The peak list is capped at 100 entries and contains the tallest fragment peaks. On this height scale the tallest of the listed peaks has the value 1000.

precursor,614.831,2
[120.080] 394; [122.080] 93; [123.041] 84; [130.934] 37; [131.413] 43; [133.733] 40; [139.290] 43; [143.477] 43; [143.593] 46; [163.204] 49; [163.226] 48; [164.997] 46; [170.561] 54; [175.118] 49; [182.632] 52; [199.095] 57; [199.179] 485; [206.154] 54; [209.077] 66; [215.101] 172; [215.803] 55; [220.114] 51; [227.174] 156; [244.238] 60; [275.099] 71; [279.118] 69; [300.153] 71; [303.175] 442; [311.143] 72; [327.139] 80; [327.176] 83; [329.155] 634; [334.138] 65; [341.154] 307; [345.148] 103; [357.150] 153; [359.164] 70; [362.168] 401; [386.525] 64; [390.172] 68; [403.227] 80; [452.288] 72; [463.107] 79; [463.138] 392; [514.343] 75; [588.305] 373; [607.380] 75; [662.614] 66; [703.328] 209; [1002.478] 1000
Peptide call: LIGEIDGIDQR, firm, 99%
Modifications: none; Theoretical neutral mass: 1227.6459 Da; Explained intensity: 37%; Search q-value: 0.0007; Neutral mass: 1227.647 Da; Stretches of unproven order: G3-I5, G7-D9
Assignments:
175.118: y1
199.179: a2
227.174: b2
300.153: internal IGE
303.175: y2
588.305: y5
703.328: y6
1002.478: y9

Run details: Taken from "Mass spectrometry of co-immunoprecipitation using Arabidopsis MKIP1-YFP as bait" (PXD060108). The sample was obtained from Arabidopsis thaliana. Conditions of this sample: strain: Col-0; extract: anti-YFP co-immunoprecipitate. Cleaved with trypsin. MS/MS acquired on Q Exactive. Note that fragments of known charge are reported as if singly charged.